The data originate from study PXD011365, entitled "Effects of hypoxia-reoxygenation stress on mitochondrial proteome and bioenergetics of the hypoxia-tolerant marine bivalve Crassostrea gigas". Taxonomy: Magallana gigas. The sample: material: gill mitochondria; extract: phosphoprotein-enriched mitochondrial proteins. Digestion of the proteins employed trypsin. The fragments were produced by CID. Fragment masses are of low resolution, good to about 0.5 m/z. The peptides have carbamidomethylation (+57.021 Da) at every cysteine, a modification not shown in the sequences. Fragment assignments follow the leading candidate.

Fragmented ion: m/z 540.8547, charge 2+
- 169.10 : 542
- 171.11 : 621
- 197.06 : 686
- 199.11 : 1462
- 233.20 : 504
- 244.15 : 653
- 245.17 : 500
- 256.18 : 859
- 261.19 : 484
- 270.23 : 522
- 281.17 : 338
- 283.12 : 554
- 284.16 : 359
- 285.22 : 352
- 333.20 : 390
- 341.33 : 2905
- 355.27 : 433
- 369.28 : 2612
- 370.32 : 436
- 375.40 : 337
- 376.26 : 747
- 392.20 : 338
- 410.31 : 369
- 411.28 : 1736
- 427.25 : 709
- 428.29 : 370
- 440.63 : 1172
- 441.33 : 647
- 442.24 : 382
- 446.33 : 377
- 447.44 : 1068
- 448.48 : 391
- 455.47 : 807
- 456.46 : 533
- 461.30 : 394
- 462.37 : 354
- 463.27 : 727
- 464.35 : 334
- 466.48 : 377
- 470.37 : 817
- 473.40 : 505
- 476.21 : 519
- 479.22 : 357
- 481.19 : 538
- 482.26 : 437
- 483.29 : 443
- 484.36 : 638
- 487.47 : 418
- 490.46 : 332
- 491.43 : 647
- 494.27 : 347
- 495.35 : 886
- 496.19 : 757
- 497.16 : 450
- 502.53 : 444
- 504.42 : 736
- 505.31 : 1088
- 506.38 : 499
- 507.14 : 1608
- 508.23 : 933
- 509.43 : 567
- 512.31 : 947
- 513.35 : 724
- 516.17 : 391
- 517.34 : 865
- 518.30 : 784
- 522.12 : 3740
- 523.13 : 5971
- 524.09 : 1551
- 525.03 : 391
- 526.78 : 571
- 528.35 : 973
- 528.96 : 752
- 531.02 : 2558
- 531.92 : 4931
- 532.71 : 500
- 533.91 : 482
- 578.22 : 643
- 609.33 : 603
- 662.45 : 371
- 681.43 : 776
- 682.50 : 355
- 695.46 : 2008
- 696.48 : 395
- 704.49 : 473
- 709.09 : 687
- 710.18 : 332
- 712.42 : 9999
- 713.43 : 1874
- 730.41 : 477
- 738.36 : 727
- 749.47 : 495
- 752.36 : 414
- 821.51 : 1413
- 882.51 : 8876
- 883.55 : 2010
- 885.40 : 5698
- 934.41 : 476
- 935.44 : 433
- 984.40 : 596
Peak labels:
| m/z | ion |
|---|---|
| 712.42 | y6 |
| 882.51 | y8 +GL |
| 199.11 | b2 +VV |
| 256.18 | b3 +G |
| 369.28 | b4 +L |
| 821.51 | b8 |
| 355.27 | y3-18 |
| 695.46 | y6-17 |
| 171.11 | a2 |
| 531.92 | p-18^2 |
| 370.32 | b4+i |
| 696.48 | y6-17+i |
| 713.43 | y6+i |
| 883.55 | y8+i |
Candidate: VVGLPLELIK
Reliability: 99%
Competing matches: none in contention
PTMs: none
Elemental formula: C52H93N11O13
Intensity explained: 35%
Measured neutral mass: 1079.695 Da